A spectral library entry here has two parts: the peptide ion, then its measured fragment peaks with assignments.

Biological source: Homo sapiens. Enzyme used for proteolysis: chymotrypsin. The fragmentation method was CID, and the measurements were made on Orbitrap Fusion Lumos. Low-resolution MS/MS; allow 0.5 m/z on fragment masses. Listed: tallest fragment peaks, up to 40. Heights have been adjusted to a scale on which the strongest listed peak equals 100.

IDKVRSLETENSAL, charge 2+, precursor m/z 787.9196
| 543.37 | 8.0 |
| 560.38 | 9.7 | = y10^2
| 608.34 | 6.0 |
| 612.46 | 6.9 | = b5
| 622.35 | 12.8 |
| 634.42 | 5.8 | = y6
| 639.36 | 6.1 |
| 643.60 | 11.5 | = b11^2
| 656.48 | 9.7 |
| 657.41 | 8.3 |
| 664.61 | 6.2 |
| 665.70 | 7.2 |
| 674.16 | 27.6 | = y12^2
| 677.78 | 6.1 |
| 678.59 | 8.5 |
| 687.07 | 24.2 | = b12^2
| 699.62 | 8.4 | = b6
| 704.76 | 12.2 |
| 708.68 | 8.6 |
| 713.42 | 19.2 |
| 714.24 | 23.8 |
| 722.61 | 50.0 | = b13^2 or y13-H2O^2
| 723.52 | 10.1 |
| 731.63 | 8.6 | = y13^2
| 738.64 | 12.6 |
| 751.43 | 10.0 |
| 752.38 | 13.9 |
| 756.65 | 6.7 |
| 766.09 | 6.3 |
| 769.47 | 74.9 |
| 770.45 | 100.0 |
| 771.44 | 24.1 |
| 778.25 | 12.0 |
| 779.20 | 39.8 | = p-H2O^2
| 780.07 | 7.2 |
| 812.53 | 8.8 | = b7
| 941.57 | 19.7 | = b8
| 942.57 | 9.8 | = b8 isotope
| 1171.68 | 12.3 | = b10
| 1172.68 | 6.6 | = b10 isotope
Match confidence: very high

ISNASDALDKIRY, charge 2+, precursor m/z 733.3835
| 338.30 | 22.7 | = y2
| 451.31 | 20.2 | = y3
| 552.31 | 12.9 |
| 576.46 | 17.5 | = y10^2
| 579.47 | 89.6 | = y4
| 580.44 | 23.5 | = y4 isotope
| 588.38 | 13.8 | = b6
| 624.61 | 21.8 | = y11-H2O^2
| 633.44 | 55.3 | = y11^2
| 634.28 | 32.5 |
| 642.92 | 36.1 | = b12^2
| 643.60 | 44.0 |
| 652.26 | 69.4 |
| 658.41 | 14.2 |
| 659.46 | 19.1 | = b7
| 667.27 | 16.5 |
| 668.28 | 59.9 |
| 677.12 | 100.0 | = y12^2
| 694.50 | 38.0 | = y5
| 695.47 | 15.4 | = y5 isotope
| 710.69 | 11.7 |
| 714.43 | 20.5 |
| 715.53 | 52.8 |
| 716.48 | 72.2 |
| 717.56 | 13.4 |
| 724.24 | 40.2 | = p-H2O^2
| 725.10 | 46.3 |
| 807.57 | 31.3 | = y6
| 808.57 | 14.0 | = y6 isotope
| 878.57 | 67.9 | = y7
| 879.55 | 33.5 | = y7 isotope
| 887.45 | 25.7 | = b9
| 888.55 | 12.5 | = b9 isotope
| 993.58 | 38.5 | = y8
| 994.59 | 19.4 | = y8 isotope
| 1010.56 | 12.0 |
| 1080.64 | 62.0 | = y9
| 1081.64 | 31.7 | = y9 isotope
| 1128.68 | 19.5 | = b11
| 1151.68 | 16.8 | = y10
Match confidence: very high